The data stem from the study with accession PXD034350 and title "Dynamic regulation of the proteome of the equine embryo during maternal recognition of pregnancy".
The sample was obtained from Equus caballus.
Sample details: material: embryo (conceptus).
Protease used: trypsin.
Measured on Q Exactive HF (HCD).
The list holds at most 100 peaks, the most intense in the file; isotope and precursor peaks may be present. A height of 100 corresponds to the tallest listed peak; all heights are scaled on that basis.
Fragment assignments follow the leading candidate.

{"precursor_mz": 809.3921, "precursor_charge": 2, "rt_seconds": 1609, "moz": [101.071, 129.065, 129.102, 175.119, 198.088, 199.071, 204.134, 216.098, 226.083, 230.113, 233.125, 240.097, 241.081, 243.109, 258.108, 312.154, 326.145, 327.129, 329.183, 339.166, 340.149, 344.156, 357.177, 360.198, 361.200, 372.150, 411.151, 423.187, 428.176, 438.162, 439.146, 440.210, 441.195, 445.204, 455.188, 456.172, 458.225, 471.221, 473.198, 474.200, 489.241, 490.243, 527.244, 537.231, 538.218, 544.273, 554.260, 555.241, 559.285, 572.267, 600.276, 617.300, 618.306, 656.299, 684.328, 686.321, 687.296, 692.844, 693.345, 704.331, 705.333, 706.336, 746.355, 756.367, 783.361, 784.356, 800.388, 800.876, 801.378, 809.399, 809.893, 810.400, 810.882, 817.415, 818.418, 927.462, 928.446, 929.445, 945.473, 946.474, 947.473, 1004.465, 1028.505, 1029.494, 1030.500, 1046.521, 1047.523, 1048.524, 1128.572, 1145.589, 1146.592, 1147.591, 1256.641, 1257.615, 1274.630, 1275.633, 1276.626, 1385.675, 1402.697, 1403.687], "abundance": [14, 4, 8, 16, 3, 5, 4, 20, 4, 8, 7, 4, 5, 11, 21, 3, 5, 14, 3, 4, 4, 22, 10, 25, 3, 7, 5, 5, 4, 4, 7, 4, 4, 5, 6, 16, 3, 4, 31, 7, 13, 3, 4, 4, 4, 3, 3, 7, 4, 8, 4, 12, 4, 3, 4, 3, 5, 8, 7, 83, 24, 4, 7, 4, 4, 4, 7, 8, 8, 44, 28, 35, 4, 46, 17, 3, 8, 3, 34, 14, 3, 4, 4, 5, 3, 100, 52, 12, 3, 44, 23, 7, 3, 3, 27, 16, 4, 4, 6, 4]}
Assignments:
m/z 1046.521: y(9)
m/z 704.331: y(6)
m/z 1047.523: y(9) 13C
m/z 817.415: y(7)
m/z 809.399: parent^2
m/z 1145.589: y(10)
m/z 945.473: y(8)
m/z 473.198: b(4)
m/z 1274.630: y(11)
m/z 360.198: y(3)
m/z 705.333: y(6) 13C
m/z 1146.592: y(10) 13C
m/z 344.156: b(3)
m/z 258.108: int. QE
m/z 216.098: b(2)
m/z 818.418: y(7) 13C
m/z 1275.633: y(11) 13C
m/z 456.172: b(4)-17
m/z 175.119: y(1)
m/z 327.129: b(3)-17
m/z 101.071: immonium Q
m/z 946.474: y(8) 13C
m/z 489.241: y(4)
m/z 1048.524: y(9) 13C2
m/z 617.300: y(5)
m/z 243.109: int. NQ
m/z 357.177: int. QEV
m/z 692.844: y(12)-18^2
m/z 572.267: b(5)
m/z 230.113: int. TQ
m/z 928.446: y(8)-17
m/z 800.876: parent-17^2
m/z 801.378: parent-17^2 13C
m/z 693.345: y(12)-18^2 13C
m/z 555.241: b(5)-17
m/z 1147.591: y(10) 13C2
m/z 474.200: b(4) 13C
m/z 372.150: int. NQE
m/z 800.388: parent-18^2
m/z 1402.697: y(12)
m/z 455.188: b(4)-18
m/z 326.145: b(3)-18
m/z 1029.494: y(9)-17
m/z 445.204: a(4)
m/z 199.071: b(2)-17
m/z 1276.626: y(11) 13C2
m/z 471.221: int. NQEV
m/z 706.336: y(6) 13C2
m/z 240.097: int. QE-18
m/z 1028.505: y(9)-18
m/z 1385.675: y(12)-17
m/z 339.166: int. QEV-18
m/z 783.361: b(7)-18
m/z 600.276: y(5)-17
m/z 618.306: y(5) 13C
m/z 947.473: y(8) 13C2
m/z 1257.615: y(11)-17
m/z 554.260: b(5)-18
m/z 329.183: int. VTQ
m/z 927.462: y(8)-18
m/z 490.243: y(4) 13C
m/z 686.321: y(6)-18
m/z 198.088: b(2)-18
m/z 361.200: y(3) 13C
m/z 458.225: int. QEVT
m/z 929.445: y(8)-17 13C
m/z 544.273: a(5)
m/z 1030.500: y(9)-17 13C
m/z 1128.572: y(10)-17
Top hit: TNQEVTQISQEGQR, confident
Mods: none; Elemental formula: C64H108N22O27; Calculated monoisotopic mass: 1616.7754 Da; Cleavages seen: 11 of 13; Observed mass: 1616.770 Da